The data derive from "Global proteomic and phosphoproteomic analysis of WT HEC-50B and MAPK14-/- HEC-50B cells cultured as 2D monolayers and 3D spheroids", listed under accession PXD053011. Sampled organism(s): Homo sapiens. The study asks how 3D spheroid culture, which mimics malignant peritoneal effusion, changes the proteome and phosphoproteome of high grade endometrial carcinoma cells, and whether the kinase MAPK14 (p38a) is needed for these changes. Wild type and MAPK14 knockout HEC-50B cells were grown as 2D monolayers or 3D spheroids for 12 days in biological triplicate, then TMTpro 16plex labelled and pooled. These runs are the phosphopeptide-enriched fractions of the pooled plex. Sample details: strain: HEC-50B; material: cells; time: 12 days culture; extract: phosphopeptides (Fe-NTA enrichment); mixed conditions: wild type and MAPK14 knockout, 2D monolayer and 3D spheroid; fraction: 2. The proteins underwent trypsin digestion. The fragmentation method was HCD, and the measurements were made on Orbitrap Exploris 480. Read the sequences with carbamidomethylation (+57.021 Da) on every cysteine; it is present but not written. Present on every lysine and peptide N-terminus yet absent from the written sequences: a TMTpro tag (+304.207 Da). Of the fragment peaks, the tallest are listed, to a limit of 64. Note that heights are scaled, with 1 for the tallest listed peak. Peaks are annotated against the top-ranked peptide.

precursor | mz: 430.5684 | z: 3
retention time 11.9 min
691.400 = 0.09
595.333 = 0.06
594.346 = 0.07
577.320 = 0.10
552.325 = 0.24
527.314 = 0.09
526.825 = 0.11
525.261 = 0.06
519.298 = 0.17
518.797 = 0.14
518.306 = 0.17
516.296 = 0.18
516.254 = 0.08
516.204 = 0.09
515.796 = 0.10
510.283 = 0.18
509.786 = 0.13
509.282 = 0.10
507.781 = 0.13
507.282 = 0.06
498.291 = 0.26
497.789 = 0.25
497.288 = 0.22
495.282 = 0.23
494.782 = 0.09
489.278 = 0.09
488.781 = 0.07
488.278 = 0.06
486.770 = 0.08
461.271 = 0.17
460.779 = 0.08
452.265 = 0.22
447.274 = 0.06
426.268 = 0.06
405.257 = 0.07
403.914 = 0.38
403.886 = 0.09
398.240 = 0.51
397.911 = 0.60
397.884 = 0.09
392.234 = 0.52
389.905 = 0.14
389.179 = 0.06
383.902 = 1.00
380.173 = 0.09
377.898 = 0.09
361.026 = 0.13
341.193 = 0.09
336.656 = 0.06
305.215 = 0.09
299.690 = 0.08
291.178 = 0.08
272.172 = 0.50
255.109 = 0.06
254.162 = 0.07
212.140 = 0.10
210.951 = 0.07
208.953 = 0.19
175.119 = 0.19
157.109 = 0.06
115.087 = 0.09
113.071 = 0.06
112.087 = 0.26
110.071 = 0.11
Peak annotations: y1 +R 175.119, y2 +P 272.172, b2++ +HR 299.690, b4++ +PR 426.268, y1-H2O 157.109, y2-H2O 254.162, y3-H3PO4 341.193, y4-H3PO4 497.288, y5-H3PO4 594.346, b2-NH3++ 291.178, b5-H3PO4++ 460.779, p-H3PO4+++ 397.911, imm H 110.071, imm R-NH3 112.087, intact tag 305.215
Ranked matches:
1. HRPRS[+79.9663]PR, probability 0.99
PTMs: phosphorylation on S5
Elemental formula: C45[13C]7H90N19[15N]2O15P
Monoisotopic mass: 1288.6838 Da
Precursor error: -0.4 ppm
Intensity explained: 25%
Cleavages seen: 4 of 6
Source protein: Ataxin-2 (ATXN2, Q99700)
Protein positions: 688-694
Taxon: Homo sapiens
Specificity: one end was not made by the enzyme